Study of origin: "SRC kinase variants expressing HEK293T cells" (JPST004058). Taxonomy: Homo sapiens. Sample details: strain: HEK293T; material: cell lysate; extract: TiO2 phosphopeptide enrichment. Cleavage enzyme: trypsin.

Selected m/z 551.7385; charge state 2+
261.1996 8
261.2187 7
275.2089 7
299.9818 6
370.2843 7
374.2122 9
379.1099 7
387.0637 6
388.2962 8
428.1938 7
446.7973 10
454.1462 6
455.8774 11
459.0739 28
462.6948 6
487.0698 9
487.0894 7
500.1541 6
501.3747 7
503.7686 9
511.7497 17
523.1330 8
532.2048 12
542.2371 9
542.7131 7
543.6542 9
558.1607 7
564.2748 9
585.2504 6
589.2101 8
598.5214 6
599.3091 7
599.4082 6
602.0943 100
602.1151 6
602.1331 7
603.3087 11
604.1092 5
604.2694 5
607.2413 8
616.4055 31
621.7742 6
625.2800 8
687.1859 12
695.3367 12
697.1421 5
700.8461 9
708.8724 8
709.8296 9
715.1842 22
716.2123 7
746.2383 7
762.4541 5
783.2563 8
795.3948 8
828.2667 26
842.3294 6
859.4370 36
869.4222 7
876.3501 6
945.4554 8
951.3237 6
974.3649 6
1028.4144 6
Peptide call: Y[Phospho]Y[Phospho]DIIKK
How sure: 60%
Other candidates: Y[Phospho]Y[Phospho]DILKK [35%]
Mass alone cannot separate the I and L versions.
Neutral mass: 1101.462 Da
Fragment assignments under the best match:
  275.2089 y(2)
  370.2843 y(3)-H2O
  388.2962 y(3)
  459.0739 a(2)
  487.0698 b(2)
  501.3747 y(4)
  602.0943 b(3)
  616.4055 y(5)
  687.1859 a(4)
  715.1842 b(4)
  828.2667 b(5)
  859.4370 y(6)